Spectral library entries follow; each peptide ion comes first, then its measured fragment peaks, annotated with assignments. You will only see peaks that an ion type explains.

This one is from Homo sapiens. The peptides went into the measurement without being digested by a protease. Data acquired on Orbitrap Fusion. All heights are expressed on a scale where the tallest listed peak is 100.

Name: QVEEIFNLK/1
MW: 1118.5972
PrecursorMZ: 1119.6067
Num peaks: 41
147.113 11 y1
200.140 42 a2
211.108 24 int VE-H2O
228.134 35 b2
229.119 8 int VE
241.082 27 int EE-H2O
259.093 78 int EE
260.197 24 y2
262.118 42 int FN
340.150 50 int VEE-H2O
354.166 19 int EEI-H2O
357.176 34 b3
358.160 16 int VEE
372.176 21 int EEI
374.240 45 y3
375.203 34 int IFN
458.227 11 a4
468.209 92 b4-H2O
469.193 93 b4-NH3
471.245 7 int VEEI
486.219 99 b4
504.245 7 int EIFN
504.282 25 y4-NH3
521.308 100 y4
571.310 15 a5
581.293 33 b5-H2O
582.277 38 b5-NH3
599.305 32 b5
634.393 40 y5
728.359 20 b6-H2O
729.345 10 b6-NH3
746.367 17 b6
763.435 19 y6
842.405 26 b7-H2O
843.387 10 b7-NH3
860.418 8 b7
892.477 19 y7
955.488 16 b8-H2O
956.475 16 b8-NH3
1101.593 39 prec-H2O
1102.579 49 prec-NH3
Estimated confidence: 0.99

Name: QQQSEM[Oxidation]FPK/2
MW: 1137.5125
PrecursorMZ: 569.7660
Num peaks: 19
101.071 41 a1
102.054 10 E immonium
104.053 6 M immonium
120.081 11 F immonium
129.102 53 y1-H2O
130.086 9 y1-NH3
147.113 37 y1
240.098 64 b2-NH3
244.166 100 y2
391.235 21 y3
432.700 13 y7-H2O²⁺
538.269 16 y4
560.762 14 prec-H2O²⁺
667.308 18 y5
690.346 35 y6-CH4SO
730.287 17 b6-H2O
754.346 63 y6
818.405 23 y7-CH4SO
865.381 20 y7-NH3
Estimated confidence: 0.99

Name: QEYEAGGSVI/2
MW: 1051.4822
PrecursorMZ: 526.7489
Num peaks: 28
101.069 21 a1
102.055 22 E immonium
132.102 100 y1
136.076 91 Y immonium
159.112 11 int SV-CO
187.107 10 int SV
201.087 39 int EA
231.171 10 y2
240.098 34 b2-H2O
241.082 12 b2-NH3
258.108 43 b2
265.118 10 int EY-CO
275.103 10 int EY-H2O
293.113 62 int EY
364.151 29 int YEA
403.162 24 b3-H2O
404.143 49 b3-NH3
421.174 41 b3
532.204 65 b4-H2O
533.188 28 b4-NH3
550.215 27 b4
603.243 35 b5-H2O
621.250 17 b5
660.263 26 b6-H2O
717.286 13 b7-H2O
735.295 29 b7
804.318 52 b8-H2O
822.327 19 b8
Estimated confidence: 0.99